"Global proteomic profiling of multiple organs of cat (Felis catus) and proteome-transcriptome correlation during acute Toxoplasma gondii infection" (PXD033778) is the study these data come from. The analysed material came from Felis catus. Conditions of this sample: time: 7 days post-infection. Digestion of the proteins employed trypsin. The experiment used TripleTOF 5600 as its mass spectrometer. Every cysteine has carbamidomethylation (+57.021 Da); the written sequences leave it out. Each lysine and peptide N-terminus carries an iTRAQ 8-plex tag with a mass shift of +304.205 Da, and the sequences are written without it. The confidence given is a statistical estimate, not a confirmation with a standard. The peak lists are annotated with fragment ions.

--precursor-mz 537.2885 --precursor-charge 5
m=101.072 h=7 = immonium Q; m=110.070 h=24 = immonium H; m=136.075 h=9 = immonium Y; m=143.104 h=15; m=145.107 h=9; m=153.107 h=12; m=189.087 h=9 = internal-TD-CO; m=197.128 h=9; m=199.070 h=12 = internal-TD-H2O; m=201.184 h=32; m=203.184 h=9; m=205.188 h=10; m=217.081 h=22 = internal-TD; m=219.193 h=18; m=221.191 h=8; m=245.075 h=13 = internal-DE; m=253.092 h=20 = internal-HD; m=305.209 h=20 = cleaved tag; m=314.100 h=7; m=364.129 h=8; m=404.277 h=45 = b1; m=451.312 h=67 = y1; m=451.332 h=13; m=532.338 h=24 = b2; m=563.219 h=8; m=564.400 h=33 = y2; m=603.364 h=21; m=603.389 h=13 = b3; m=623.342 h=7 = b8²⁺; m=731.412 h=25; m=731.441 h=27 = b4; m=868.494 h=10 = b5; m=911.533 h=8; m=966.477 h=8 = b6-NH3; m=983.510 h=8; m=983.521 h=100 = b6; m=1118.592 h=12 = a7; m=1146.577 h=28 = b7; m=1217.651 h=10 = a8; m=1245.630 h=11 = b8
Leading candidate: VQAQHDYVATDTDELQLK
Estimated probability: 99%
Alternative assignments: none found
Modified residues: only the fixed ones
Formula: C103[13C]14H188N30[15N]2O39
Intensity explained: 71%
Bonds covered: 10 of 17
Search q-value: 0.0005
Organism: Felis catus
Observed mass: 2681.406 Da